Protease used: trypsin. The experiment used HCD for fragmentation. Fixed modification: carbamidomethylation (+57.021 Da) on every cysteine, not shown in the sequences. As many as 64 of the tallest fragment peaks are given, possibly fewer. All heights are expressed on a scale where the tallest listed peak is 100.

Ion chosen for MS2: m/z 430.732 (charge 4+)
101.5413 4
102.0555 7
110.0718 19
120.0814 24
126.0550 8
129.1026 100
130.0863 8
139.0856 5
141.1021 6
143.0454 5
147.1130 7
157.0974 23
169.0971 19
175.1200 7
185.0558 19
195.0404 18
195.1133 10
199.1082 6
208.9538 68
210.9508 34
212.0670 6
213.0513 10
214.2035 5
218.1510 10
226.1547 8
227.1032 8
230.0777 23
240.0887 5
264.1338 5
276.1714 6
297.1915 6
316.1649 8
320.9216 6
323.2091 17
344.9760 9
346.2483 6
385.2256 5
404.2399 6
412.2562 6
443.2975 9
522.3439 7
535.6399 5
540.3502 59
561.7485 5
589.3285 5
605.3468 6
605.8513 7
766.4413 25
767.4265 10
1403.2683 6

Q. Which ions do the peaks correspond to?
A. 147.11: y1+ +K | 218.15: y2+ +A | 346.25: y3+ +K | 443.30: y4+ +P | 540.35: y5+ +P | 766.44: y7+ +PE | 605.35: y11++ | 535.64: y15+++ | 230.08: b2+ +DN | 129.10: y1-H2O+ | 130.09: y1-NH3+ | 212.07: b2-H2O+ | 213.05: b2-NH3+ | 297.19: int. PKA | 316.16: int. PAF | 323.21: int. PPK | 102.06: immonium E | 120.08: immonium F | 605.85: y11++ iso1

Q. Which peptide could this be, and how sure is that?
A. DNSPPPAFKPEPPKAK
Match confidence: confident, 99%
Close rivals: none in contention

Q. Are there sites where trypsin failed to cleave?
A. The number of missed sites is 1: after K14.

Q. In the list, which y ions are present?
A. y1, y2, y3, y4, y5, y7, y11 and y15.

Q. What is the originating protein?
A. Tight junction protein 2 (TJP2, Q9UDY2), residues 984 to 999.